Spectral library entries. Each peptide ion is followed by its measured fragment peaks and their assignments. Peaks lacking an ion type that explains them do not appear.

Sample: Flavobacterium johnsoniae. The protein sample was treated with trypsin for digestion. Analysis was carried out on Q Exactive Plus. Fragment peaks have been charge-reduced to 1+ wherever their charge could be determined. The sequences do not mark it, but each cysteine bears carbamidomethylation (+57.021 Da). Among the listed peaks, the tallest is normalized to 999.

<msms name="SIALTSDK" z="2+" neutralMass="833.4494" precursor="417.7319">
<msms>
<p x="60.045" RelativeIntensity="33" ion="a1"/>
<p x="74.061" RelativeIntensity="30" ion="imm T"/>
<p x="84.081" RelativeIntensity="129" ion="imm K-17"/>
<p x="86.097" RelativeIntensity="205" ion="imm L/I"/>
<p x="129.102" RelativeIntensity="148" ion="y1-18"/>
<p x="130.086" RelativeIntensity="88" ion="y1-17"/>
<p x="147.113" RelativeIntensity="149" ion="y1"/>
<p x="157.133" RelativeIntensity="23" ion="internal IA-28"/>
<p x="173.128" RelativeIntensity="999" ion="a2"/>
<p x="185.128" RelativeIntensity="43" ion="internal IA"/>
<p x="201.123" RelativeIntensity="205" ion="b2"/>
<p x="262.140" RelativeIntensity="55" ion="y2"/>
<p x="272.159" RelativeIntensity="38" ion="b3"/>
<p x="349.171" RelativeIntensity="102" ion="y3"/>
<p x="450.219" RelativeIntensity="149" ion="y4"/>
<p x="563.303" RelativeIntensity="89" ion="y5"/>
<p x="616.329" RelativeIntensity="25" ion="y6-18"/>
<p x="634.339" RelativeIntensity="620" ion="y6"/>
</msms>
</msms>
Confidence: near certain, 99%